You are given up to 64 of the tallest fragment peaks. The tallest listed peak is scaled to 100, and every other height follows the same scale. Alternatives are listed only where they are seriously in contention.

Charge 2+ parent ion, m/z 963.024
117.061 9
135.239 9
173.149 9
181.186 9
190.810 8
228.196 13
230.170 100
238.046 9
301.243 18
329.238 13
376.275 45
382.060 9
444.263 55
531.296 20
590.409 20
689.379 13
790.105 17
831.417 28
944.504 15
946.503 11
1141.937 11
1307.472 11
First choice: [TMT6plex]-VDSWNLFEDTIK[TMT6plex] (95%)
Monoisotopic mass: 1924.0348 Da
Intensity explained: 70%
Cleavages seen: 7 of 11
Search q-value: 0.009
Organism: Oryctolagus cuniculus
Neutral mass: 1924.033 Da
Stretches of unproven order: W4-N5, F7-D9, T10-I11
Peaks accounted for: y1+ (376.275); y3+ (590.409); b1+ (329.238); b2+ (444.263); b3+ (531.296); b5+ (831.417); b6+ (944.504); a1+ (301.243); whole tag (230.170)

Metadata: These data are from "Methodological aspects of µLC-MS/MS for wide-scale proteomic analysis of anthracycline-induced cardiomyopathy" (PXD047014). Species sampled: Oryctolagus cuniculus. LV myocardium lysed in SDC/urea, TCEP/MMTS, acetone precipitation, Lys-C/trypsin digestion, TMT 10-plex labelling and pooling, high-pH reversed-phase fractionation, microflow (HALO C18, 1 mm) or nanoflow LC on Q Exactive Plus, positive mode MS2. The sample: strain: New Zealand White; material: left ventricular myocardium; tmt channels: daunorubicin-treated and saline control, 3 animals each. Proteolysis was carried out with trypsin. Spectra were acquired by HCD fragmentation.